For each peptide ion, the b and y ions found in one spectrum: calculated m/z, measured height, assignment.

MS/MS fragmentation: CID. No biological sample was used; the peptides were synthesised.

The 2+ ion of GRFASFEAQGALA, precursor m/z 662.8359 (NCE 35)
203.139 / 3 <y2> | 331.198 / 2 <y4> | 432.235 / 3 <b4>
459.256 / 3 <y5> | 497.741 / 2 <b9++> | 519.267 / 3 <b5>
526.251 / 2 <b10++> | 530.293 / 4 <y6> | 561.770 / 29 <b11++>
618.312 / 100 <b12++> | 634.325 / 2 <y12++> | 795.378 / 6 <b7>
806.404 / 2 <y8> | 866.416 / 7 <b8> | 893.436 / 2 <y9>
994.474 / 10 <b9> | 1051.496 / 2 <b10> | 1122.533 / 20 <b11>

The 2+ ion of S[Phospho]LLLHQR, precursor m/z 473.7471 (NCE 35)
175.119 / 20 <y1> | 277.164 / 7 <y4++> | 281.090 / 14 <b2>
303.178 / 56 <y2> | 333.706 / 56 <y5++> | 386.691 / 2 <b6++>
390.248 / 70 <y6++> | 394.174 / 73 <b3> | 440.236 / 95 <y3>
507.258 / 8 <b4> | 553.320 / 100 <y4> | 644.317 / 23 <b5>
666.405 / 35 <y5> | 772.375 / 8 <b6>

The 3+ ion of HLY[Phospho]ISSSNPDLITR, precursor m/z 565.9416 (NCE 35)
175.119 / 2 <y1> | 247.594 / 1 <b3++> | 251.150 / 3 <b2>
276.167 / 12 <y2> | 304.136 / 2 <b4++> | 347.652 / 4 <b5++>
357.711 / 100 <y6++> | 389.251 / 16 <y3> | 391.168 / 14 <b6++>
414.732 / 26 <y7++> | 434.684 / 7 <b7++> | 458.248 / 13 <y8++>
491.705 / 19 <b8++> | 494.180 / 6 <b3> | 501.764 / 20 <y9++>
502.335 / 24 <y4> | 540.232 / 8 <b9++> | 545.280 / 11 <y10++>
597.745 / 4 <b10++> | 601.822 / 2 <y11++> | 607.264 / 11 <b4>
617.362 / 9 <y5> | 654.287 / 9 <b11++> | 694.296 / 12 <b5>
710.829 / 12 <b12++> | 714.414 / 87 <y6> | 723.337 / 2 <y12++>
761.353 / 6 <b13++> | 781.328 / 19 <b6> | 828.457 / 8 <y7>
868.360 / 8 <b7> | 915.489 / 1 <y8> | 982.403 / 24 <b8>
1002.521 / 2 <y9>

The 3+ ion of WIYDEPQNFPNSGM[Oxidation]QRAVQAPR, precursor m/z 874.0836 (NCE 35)
272.172 / 6 <y2> | 300.171 / 4 <b2> | 463.234 / 3 <b3>
536.788 / 1 <y9++> | 565.298 / 2 <y10++> | 578.261 / 3 <b4>
665.836 / 2 <y12++> | 707.304 / 10 <b5> | 714.362 / 41 <y13++>
787.896 / 9 <y14++> | 844.918 / 5 <y15++> | 925.533 / 8 <y8>
932.415 / 2 <b7> | 957.474 / 100 <y17++> | 990.439 / 1 <b16++>
1021.995 / 20 <y18++> | 1046.458 / 3 <b8> | 1079.508 / 22 <y19++>
1129.589 / 5 <y10> | 1161.040 / 66 <y20++> | 1175.039 / 2 <b20++>
1193.526 / 4 <b9> | 1217.582 / 3 <y21++> | 1223.566 / 1 <b21++>

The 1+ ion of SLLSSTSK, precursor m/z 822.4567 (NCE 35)
234.145 / 2 <y2> | 314.207 / 10 <b3> | 335.193 / 29 <y3>
401.239 / 17 <b4> | 422.225 / 51 <y4> | 488.271 / 9 <b5>
509.257 / 100 <y5> | 589.319 / 6 <b6> | 622.341 / 90 <y6>
676.351 / 10 <b7> | 735.425 / 4 <y7>

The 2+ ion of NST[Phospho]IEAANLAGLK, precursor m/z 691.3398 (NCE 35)
202.082 / 1 <b2> | 260.197 / 2 <y2> | 317.218 / 10 <y3>
383.096 / 9 <b3> | 388.255 / 9 <y4> | 496.180 / 9 <b4>
501.340 / 8 <y5> | 590.802 / 2 <y11++> | 615.382 / 23 <y6>
625.223 / 29 <b5> | 634.318 / 24 <y12++> | 686.420 / 3 <y7>
757.457 / 53 <y8> | 767.297 / 3 <b7> | 881.340 / 1 <b8>
886.499 / 100 <y9> | 994.424 / 2 <b9> | 999.583 / 13 <y10>
1065.461 / 5 <b10> | 1180.597 / 4 <y11> | 1235.567 / 4 <b12>

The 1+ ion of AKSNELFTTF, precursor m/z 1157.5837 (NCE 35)
401.214 / 2 <b4> | 515.250 / 4 <y4> | 530.257 / 13 <b5>
628.334 / 2 <y5> | 643.341 / 37 <b6> | 757.377 / 6 <y6>
790.409 / 83 <b7> | 871.420 / 1 <y7> | 891.457 / 62 <b8>
958.452 / 3 <y8> | 992.505 / 100 <b9> | 1086.547 / 3 <y9>

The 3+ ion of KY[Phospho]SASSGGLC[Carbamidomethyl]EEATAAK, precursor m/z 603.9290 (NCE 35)
186.570 / 2 <b2++> | 218.150 / 8 <y2> | 231.140 / 6 <y5++>
289.187 / 14 <y3> | 295.661 / 1 <y6++> | 309.120 / 1 <b5++>
352.636 / 3 <b6++> | 360.182 / 3 <y7++> | 372.132 / 9 <b2>
381.147 / 2 <b7++> | 390.235 / 26 <y4> | 409.658 / 13 <b8++>
440.197 / 75 <y8++> | 459.164 / 3 <b3> | 461.272 / 24 <y5>
466.200 / 64 <b9++> | 496.740 / 30 <y9++> | 525.250 / 21 <y10++>
530.201 / 13 <b4> | 546.215 / 81 <b10++> | 553.761 / 19 <y11++>
590.314 / 27 <y6> | 597.277 / 37 <y12++> | 610.736 / 2 <b11++>
617.233 / 10 <b5> | 640.793 / 2 <y13++> | 675.258 / 32 <b12++>
676.312 / 7 <y14++> | 704.265 / 19 <b6> | 710.776 / 40 <b13++>
719.357 / 48 <y7> | 761.287 / 29 <b7> | 796.819 / 25 <b15++>
818.308 / 80 <b8> | 832.337 / 70 <b16++> | 841.342 / 4 <y16++>
879.388 / 100 <y8> | 931.392 / 47 <b9> | 992.472 / 5 <y9>
1049.493 / 3 <y10> | 1091.423 / 5 <b10> | 1106.515 / 2 <y11>

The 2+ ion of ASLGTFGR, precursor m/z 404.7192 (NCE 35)
159.076 / 20 <b2> | 175.119 / 24 <y1> | 232.140 / 8 <y2>
240.632 / 1 <y4++> | 269.143 / 2 <y5++> | 272.160 / 10 <b3>
325.685 / 56 <y6++> | 329.182 / 15 <b4> | 369.201 / 56 <y7++>
379.209 / 44 <y3> | 430.230 / 10 <b5> | 480.257 / 29 <y4>
537.278 / 100 <y5> | 577.298 / 5 <b6> | 634.320 / 2 <b7>
650.362 / 52 <y6> | 737.394 / 3 <y7>

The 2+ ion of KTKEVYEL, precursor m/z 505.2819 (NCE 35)
230.150 / 8 <b2> | 244.147 / 5 <b4++> | 261.145 / 10 <y2>
293.682 / 5 <b5++> | 358.245 / 13 <b3> | 375.213 / 8 <b6++>
390.711 / 3 <y6++> | 424.208 / 18 <y3> | 439.735 / 100 <b7++>
487.287 / 36 <b4> | 523.276 / 5 <y4> | 586.356 / 46 <b5>
652.319 / 5 <y5> | 749.419 / 56 <b6> | 780.414 / 15 <y6>
878.462 / 36 <b7> | 881.461 / 69 <y7>

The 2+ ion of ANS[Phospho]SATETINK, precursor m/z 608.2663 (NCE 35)
186.087 / 10 <b2> | 261.156 / 32 <y2> | 353.086 / 13 <b3>
374.240 / 22 <y3> | 388.711 / 1 <y7++> | 432.227 / 2 <y8++>
440.118 / 8 <b4> | 475.287 / 94 <y4> | 511.155 / 11 <b5>
515.726 / 3 <y9++> | 572.748 / 19 <y10++> | 705.378 / 100 <y6>
741.245 / 10 <b7> | 776.415 / 49 <y7> | 842.293 / 4 <b8>
863.447 / 33 <y8> | 955.377 / 6 <b9> | 1030.445 / 25 <y9>
1069.420 / 11 <b10>

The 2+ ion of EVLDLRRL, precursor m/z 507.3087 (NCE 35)
229.118 / 9 <b2> | 279.198 / 82 <y4++> | 288.203 / 7 <y2>
336.711 / 13 <y5++> | 393.253 / 13 <y6++> | 441.761 / 100 <b7++>
442.787 / 76 <y7++> | 444.304 / 4 <y3> | 457.229 / 7 <b4>
557.388 / 16 <y4> | 726.414 / 4 <b6> | 882.516 / 2 <b7>

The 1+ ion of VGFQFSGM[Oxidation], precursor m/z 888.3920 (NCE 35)
304.166 / 6 <b3> | 310.107 / 5 <y3> | 432.224 / 22 <b4>
457.175 / 74 <y4> | 579.293 / 100 <b5> | 585.234 / 33 <y5>
666.325 / 81 <b6> | 723.346 / 94 <b7> | 732.302 / 56 <y6>
789.324 / 20 <y7>